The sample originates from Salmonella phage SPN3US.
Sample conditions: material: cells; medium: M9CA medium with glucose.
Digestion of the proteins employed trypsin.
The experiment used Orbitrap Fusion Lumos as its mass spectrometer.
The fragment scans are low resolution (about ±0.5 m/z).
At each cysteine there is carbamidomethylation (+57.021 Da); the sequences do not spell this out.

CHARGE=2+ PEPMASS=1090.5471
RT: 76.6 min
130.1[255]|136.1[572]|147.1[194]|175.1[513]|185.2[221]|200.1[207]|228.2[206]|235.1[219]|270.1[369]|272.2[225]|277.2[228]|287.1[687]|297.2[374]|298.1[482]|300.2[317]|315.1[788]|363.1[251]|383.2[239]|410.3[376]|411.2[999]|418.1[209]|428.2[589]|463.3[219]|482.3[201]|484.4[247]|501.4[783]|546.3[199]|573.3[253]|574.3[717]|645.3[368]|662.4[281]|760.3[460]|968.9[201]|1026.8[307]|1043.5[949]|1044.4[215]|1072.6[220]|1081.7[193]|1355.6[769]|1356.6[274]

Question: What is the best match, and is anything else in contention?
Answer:
1. QWLYAYPTNPSVSGDNLVR [0.99]

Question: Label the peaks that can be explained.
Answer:
immonium Y	136.1
y1	175.1
a2	287.1
b2-H2O	297.2
b2-NH3	298.1
b2	315.1
b3-H2O	410.3
b3-NH3	411.2
b3	428.2
y4	501.4
b4-H2O	573.3
b4-NH3	574.3
b5-NH3	645.3
b5	662.4
y7	760.3
y18++	1026.8
y10	1043.5
y10 isotope	1044.4
prec-H2O++	1081.7
y13	1355.6
y13 isotope	1356.6

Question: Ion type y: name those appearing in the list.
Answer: y1, y4, y7, y10, y13 and y18.

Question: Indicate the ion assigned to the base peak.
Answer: m/z 411.2 is assigned as b3-NH3, that is, the first 3 residues (QWL), charge 1+ after loss of ammonia.

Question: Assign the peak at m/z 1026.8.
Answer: It is y18++ at m/z 1026.8: the last 18 residues (WLYAYPTNPSVSGDNLVR), charge 2+.

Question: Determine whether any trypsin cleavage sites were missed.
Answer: Missed cleavages: none.